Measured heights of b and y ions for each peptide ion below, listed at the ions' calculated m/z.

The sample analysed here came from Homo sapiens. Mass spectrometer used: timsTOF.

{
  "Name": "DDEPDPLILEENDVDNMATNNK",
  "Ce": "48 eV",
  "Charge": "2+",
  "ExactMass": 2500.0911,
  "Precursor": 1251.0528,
  "productMz": [375.199,476.246,782.320,895.404,1137.531,1380.617,1594.712,1606.701],
  "relInt": [1.000,0.467,0.475,0.500,0.658,0.400,0.383,0.433],
  "annotation": ["y3","y4","b7","b8","b10","b12","b14","y14"]
}

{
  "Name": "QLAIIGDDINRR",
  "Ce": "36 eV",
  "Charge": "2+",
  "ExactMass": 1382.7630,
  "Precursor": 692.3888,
  "productMz": [313.187,426.271,445.263,558.347,673.374,711.404,788.401,826.430,845.422,958.506,1071.591,1209.659],
  "relInt": [0.897,0.624,1.000,0.854,0.376,0.496,0.359,0.393,0.573,0.803,0.393,0.752],
  "annotation": ["b3","b4","y3","y4","y5","b7","y6","b8","y7","y8","y9","b11"]
}

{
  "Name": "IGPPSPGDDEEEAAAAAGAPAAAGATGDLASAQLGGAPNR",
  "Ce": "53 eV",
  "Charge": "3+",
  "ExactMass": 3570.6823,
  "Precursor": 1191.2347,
  "productMz": [386.215,457.252,514.273,571.295,684.379,714.365,933.477,970.506,1041.544,1154.628,1294.543,1326.676,1427.724,1436.618,1507.655,1635.713],
  "relInt": [0.874,0.633,0.936,0.291,0.430,1.000,0.468,0.582,0.569,0.456,0.709,0.493,0.620,0.405,0.949,0.405],
  "annotation": ["y3","y4","y5","y6","y7","y15²⁺","y21²⁺","y10","y11","y12","b13","y14","y15","b15","b16","b18"]
}

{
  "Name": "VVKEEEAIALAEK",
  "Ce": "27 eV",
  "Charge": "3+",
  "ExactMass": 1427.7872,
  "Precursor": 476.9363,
  "productMz": [276.155,322.703,347.193,357.687,456.282,460.277,487.264,531.314,551.785,585.324,615.832,641.848,644.398,665.367,714.367,715.435,785.404,844.477,898.488,973.520,1082.609,1102.563],
  "relInt": [0.448,0.278,0.867,0.347,0.456,0.564,0.343,1.000,0.561,0.262,0.444,0.444,0.718,0.355,0.431,0.363,0.488,0.242,0.274,0.234,0.121,0.165],
  "annotation": ["y2","y6²⁺","y3","b6²⁺","b4","y4","y9²⁺","y5","y10²⁺","b5","y11²⁺","b12²⁺","y6","y12²⁺","b6","y7","b7","y8","b8","y9","b10","y10"]
}

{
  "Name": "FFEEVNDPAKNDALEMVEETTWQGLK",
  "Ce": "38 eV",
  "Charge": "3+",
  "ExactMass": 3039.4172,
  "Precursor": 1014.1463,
  "productMz": [260.197,295.144,317.218,424.187,445.277,546.272,553.229,595.806,631.356,646.301,652.298,661.326,703.815,725.848,732.404,739.333,766.341,782.390,795.875,833.452,860.397,881.368,925.917,932.443,962.494,975.451,1039.972,1049.457,1080.536,1091.537,1104.494,1138.049,1155.018,1177.552,1190.605,1195.071,1205.541,1291.595,1298.581,1309.126,1321.646,1362.610,1373.647,1391.121,1406.622,1447.663,1450.688,1477.659,1563.772,1590.743],
  "relInt": [0.255,0.241,0.310,0.109,0.175,0.239,0.114,0.260,0.600,0.143,0.422,0.233,0.125,0.292,0.708,0.488,0.207,0.340,0.507,0.626,0.488,0.156,1.000,0.178,0.541,0.472,0.363,0.215,0.111,0.422,0.401,0.127,0.164,0.080,0.395,0.294,0.212,0.151,0.199,0.125,0.103,0.218,0.355,0.191,0.103,0.271,0.424,0.135,0.252,0.122],
  "annotation": ["y2","b2","y3","b3","y4","y9²⁺","b4","y10²⁺","y5","b11²⁺","b5","y11²⁺","b12²⁺","y12²⁺","y6","b13²⁺","b6","y13²⁺","b14²⁺","y7","b15²⁺","b7","b16²⁺","y16²⁺","y8","b17²⁺","b18²⁺","b9","y19²⁺","y9","b19²⁺","y20²⁺","b20²⁺","b10","y10","y21²⁺","b21²⁺","b11","b22²⁺","y23²⁺","y11","b23²⁺","y24²⁺","b24²⁺","b12","b25²⁺","y12","b13","y13","b14"]
}

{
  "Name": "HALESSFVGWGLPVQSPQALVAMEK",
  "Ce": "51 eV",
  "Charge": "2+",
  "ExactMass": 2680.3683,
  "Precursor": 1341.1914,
  "productMz": [478.233,871.431,1114.532,1284.637,1397.746,1567.851],
  "relInt": [0.695,0.951,0.671,1.000,0.708,0.354],
  "annotation": ["y4","b8","b10","b12","y13","y15"]
}

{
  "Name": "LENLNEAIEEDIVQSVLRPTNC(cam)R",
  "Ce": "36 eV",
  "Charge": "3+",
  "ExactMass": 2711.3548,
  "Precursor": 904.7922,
  "productMz": [357.177,470.261,551.793,584.304,647.293,665.356,713.346,784.384,843.933,897.468,908.455,964.997,1000.515,1026.510,1033.542,1065.036,1102.579,1122.058,1178.600,1235.621,1300.143,1383.664],
  "relInt": [0.228,0.233,0.507,0.283,0.274,0.301,0.384,0.393,0.393,0.247,0.799,0.539,0.297,0.160,0.384,0.525,0.228,1.000,0.219,0.722,0.297,0.233],
  "annotation": ["b3","b4","y9²⁺","b5","y5","y11²⁺","b6","b7","y14²⁺","b8","y15²⁺","y16²⁺","y17²⁺","b9","b18²⁺","y18²⁺","y9","y19²⁺","y20²⁺","y21²⁺","y22²⁺","b12"]
}

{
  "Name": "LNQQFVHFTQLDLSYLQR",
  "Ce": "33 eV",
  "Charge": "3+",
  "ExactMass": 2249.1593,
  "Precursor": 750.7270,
  "productMz": [228.134,290.166,356.193,416.262,447.738,484.251,504.280,507.761,558.285,579.325,622.315,631.320,666.357,678.857,692.367,730.388,736.370,760.896,779.441,792.912,836.428,867.447,883.965,894.468,947.994,1007.552,1012.023,1014.516,1069.045,1115.563,1135.611,1243.622,1383.727,1471.733],
  "relInt": [0.812,0.239,0.830,0.705,0.528,0.459,0.258,0.484,0.836,0.579,0.642,0.358,1.000,0.484,0.862,0.541,0.623,0.749,0.585,0.786,0.314,0.239,0.409,0.736,0.528,0.271,0.604,0.289,0.340,0.384,0.245,0.327,0.245,0.164],
  "annotation": ["b2","y4²⁺","b3","y3","y7²⁺","b4","y8²⁺","b8²⁺","b9²⁺","y4","b10²⁺","b5","y5","b11²⁺","y11²⁺","b6","b12²⁺","y12²⁺","y6","b13²⁺","b14²⁺","b7","y14²⁺","y7","y15²⁺","y8","y16²⁺","b8","y17²⁺","b9","y9","b10","y11","b12"]
}

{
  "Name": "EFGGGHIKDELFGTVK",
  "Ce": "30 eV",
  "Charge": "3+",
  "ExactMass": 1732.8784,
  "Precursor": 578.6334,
  "productMz": [246.181,277.118,347.229,404.250,448.183,471.227,518.787,551.319,575.329,585.242,592.291,643.859,664.403,672.370,698.326,700.880,729.391,793.445,794.394,802.925,908.472,941.448,1036.567,1070.490,1149.651],
  "relInt": [0.095,0.120,0.127,0.280,0.086,0.149,0.106,0.503,0.177,0.139,0.068,0.151,0.292,0.143,0.135,0.047,1.000,0.242,0.130,0.181,0.115,0.072,0.094,0.076,0.082],
  "annotation": ["y2","b2","y3","y4","b5","b9²⁺","y9²⁺","y5","y10²⁺","b6","b11²⁺","y11²⁺","y6","y12²⁺","b7","y13²⁺","y14²⁺","y7","b15²⁺","y15²⁺","y8","b9","y9","b10","y10"]
}